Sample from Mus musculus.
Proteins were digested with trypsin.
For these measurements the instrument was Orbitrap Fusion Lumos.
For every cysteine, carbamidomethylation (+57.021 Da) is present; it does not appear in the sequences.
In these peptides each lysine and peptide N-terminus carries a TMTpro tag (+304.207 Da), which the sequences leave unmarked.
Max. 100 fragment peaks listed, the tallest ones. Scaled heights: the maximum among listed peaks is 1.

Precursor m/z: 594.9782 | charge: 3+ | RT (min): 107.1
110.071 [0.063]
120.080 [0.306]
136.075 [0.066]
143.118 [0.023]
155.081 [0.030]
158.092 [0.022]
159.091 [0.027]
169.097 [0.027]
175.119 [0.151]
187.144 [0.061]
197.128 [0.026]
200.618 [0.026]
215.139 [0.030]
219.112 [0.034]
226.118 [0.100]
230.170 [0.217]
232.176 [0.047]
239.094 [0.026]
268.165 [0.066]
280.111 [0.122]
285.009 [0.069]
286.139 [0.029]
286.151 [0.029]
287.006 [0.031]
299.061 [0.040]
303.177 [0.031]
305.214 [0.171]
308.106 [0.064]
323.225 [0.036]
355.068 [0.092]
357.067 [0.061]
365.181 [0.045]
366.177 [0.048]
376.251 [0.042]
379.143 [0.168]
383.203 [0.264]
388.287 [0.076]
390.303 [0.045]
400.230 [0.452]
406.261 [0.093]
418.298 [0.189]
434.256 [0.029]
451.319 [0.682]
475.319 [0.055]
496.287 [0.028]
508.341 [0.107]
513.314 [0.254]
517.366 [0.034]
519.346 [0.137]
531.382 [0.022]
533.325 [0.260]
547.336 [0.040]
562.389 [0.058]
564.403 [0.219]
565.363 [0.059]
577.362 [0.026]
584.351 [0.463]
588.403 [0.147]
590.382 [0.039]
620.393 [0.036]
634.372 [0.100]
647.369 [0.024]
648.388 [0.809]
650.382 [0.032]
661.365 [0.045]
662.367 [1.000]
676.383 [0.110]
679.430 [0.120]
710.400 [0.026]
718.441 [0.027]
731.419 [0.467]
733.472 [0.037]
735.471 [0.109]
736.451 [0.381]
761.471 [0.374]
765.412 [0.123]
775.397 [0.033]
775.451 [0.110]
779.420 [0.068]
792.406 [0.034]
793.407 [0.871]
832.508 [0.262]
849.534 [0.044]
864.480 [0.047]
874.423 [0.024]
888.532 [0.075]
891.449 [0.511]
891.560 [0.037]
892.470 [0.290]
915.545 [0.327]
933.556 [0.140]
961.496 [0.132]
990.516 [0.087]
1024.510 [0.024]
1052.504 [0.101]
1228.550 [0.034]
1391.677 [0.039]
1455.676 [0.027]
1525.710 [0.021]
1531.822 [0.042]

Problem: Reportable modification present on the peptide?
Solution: The answer is no.

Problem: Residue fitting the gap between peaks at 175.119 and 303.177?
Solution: Peak-to-peak difference 128.058; matches glutamine (Q), residue mass 128.059.

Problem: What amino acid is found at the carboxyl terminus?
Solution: Residue: arginine (R).

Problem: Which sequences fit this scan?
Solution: IDEMVCFALPQR [99%]

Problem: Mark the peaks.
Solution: 175.119 y1; 303.177 y2; 400.230 y3; 200.618 y3^2+; 513.314 y4; 584.351 y5; 731.419 y6; 891.449 y7; 990.516 y8; 418.298 b1; 533.325 b2; 662.367 b3; 793.407 b4; 892.470 b5; 1052.504 b6; 158.092 y1-NH3; 286.151 y2-NH3; 383.203 y3-NH3; 496.287 y4-NH3; 874.423 y7-NH3; 775.397 b4-H2O; 390.303 a1; 634.372 a3; 765.412 a4; 864.480 a5; 1024.510 a6; 219.112 internal-FA; 226.118 internal-PQ; 280.111 internal-CF-CO; 308.106 internal-CF; 379.143 internal-CFA; 120.080 F immonium; 305.214 tag ion

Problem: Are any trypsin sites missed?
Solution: None.

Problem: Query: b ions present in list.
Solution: b1, b2, b3, b4, b5 and b6.